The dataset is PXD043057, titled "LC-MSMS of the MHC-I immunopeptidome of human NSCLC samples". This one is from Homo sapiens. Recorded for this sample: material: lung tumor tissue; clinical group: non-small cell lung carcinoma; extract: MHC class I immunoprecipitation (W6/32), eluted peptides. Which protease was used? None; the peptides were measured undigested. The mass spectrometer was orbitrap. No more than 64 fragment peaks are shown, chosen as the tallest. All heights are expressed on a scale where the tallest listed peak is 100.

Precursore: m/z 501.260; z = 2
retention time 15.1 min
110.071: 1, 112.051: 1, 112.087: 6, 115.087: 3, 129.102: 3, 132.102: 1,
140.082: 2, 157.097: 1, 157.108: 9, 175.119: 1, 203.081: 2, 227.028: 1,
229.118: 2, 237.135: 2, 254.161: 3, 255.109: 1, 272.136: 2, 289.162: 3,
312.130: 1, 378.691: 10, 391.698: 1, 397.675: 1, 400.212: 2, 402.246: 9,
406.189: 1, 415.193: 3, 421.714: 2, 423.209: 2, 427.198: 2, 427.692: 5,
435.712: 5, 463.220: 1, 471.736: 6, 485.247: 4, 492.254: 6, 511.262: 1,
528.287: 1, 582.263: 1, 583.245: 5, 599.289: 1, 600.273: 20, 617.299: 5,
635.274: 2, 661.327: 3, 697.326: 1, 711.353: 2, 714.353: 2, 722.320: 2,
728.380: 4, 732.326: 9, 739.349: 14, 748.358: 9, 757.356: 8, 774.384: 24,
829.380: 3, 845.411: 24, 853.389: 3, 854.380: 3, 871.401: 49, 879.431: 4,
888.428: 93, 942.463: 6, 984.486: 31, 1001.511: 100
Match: RPSSGDRNL - very strong, 99%
Mods: none; Calculated monoisotopic mass: 1000.5050 Da; Matched intensity: 43%; Protein match: MAP3K12-binding inhibitory protein 1 (MBIP, Q9NS73); Species: Homo sapiens; Order taken from the database: S4-G5
Ion assignments: {"y1": 132.102, "y3": 402.246, "y6": 661.327, "y7": 748.358, "y8": 845.411, "y8(2+)": 423.209, "b2": 254.161, "b5": 485.247, "b6": 600.273, "b7(2+)": 378.691, "b8(2+)": 435.712, "y2-NH3": 229.118, "b2-NH3": 237.135, "b6-H2O": 582.263, "b6-NH3": 583.245, "b7-NH3": 739.349, "b8-NH3": 853.389, "b8-NH3(2+)": 427.198, "precursor-H2O(2+)": 492.254, "precursor": 1001.511, "imm R-NH3": 112.087}